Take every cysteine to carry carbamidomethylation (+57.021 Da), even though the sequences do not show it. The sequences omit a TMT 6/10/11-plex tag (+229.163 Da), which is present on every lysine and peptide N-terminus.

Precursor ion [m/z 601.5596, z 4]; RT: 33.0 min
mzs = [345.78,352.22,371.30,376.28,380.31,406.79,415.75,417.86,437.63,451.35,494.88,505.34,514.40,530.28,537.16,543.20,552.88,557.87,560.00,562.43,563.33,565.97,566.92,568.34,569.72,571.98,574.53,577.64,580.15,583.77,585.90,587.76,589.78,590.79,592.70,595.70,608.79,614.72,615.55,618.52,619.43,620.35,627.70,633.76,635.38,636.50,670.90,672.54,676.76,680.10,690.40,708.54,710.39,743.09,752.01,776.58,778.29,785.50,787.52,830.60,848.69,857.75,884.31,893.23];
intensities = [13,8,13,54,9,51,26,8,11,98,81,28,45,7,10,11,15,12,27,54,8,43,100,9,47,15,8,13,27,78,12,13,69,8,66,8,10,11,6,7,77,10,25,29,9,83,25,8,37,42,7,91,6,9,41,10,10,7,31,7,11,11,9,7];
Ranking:
  ASAAAASAASGSPGPGEGSAGGEK - 99%
Modified residues: only the fixed ones
Elemental formula: C93[13C]8H165N27[15N]2O38
Precursor mass error: +0.6 ppm
Intensity explained: 39%
Bonds covered: 12 of 23
Protein: Transcription intermediary factor 1-beta (TRIM28, Q13263)
Position in protein: 8-31
Organism: Homo sapiens
Observed mass: 2402.209 Da
Termini: one end was not made by the enzyme
Residues the ladder does not order: A1-A4, A5-A8, P13-E17, G18-S19
What each peak is: y5^2 = 345.78, y1 = 376.28, y7^2 = 417.86, y2 = 505.34, b4 = 530.28, y3 = 562.43, y3 M+1 = 563.33, b12^2 = 566.92, y4 = 619.43, y4 M+1 = 620.35, y12^2 = 636.50, y13^2 = 680.10, y5 = 690.40, y14^2 = 708.54, y15^2 = 752.01, b17-H2O^2 = 776.58, b17^2 = 785.50, y16^2 = 787.52, b8 = 830.60

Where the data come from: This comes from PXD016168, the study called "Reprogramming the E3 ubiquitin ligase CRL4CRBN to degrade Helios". Sample species: Homo sapiens. Conditions of this sample: run type: fraction series; strain: Jurkat; material: cells; health: T-cell acute lymphoblastic leukemia cell line; time: 4 hours; tmt channels: vehicle (DMSO) x3, ALV1 1 µM, ALV2 1 µM; fraction: 13. Proteolysis: trypsin. Mass spectrometer: Orbitrap Fusion Lumos. Fragmentation method: CID. The fragment scans are low resolution (about ±0.5 m/z).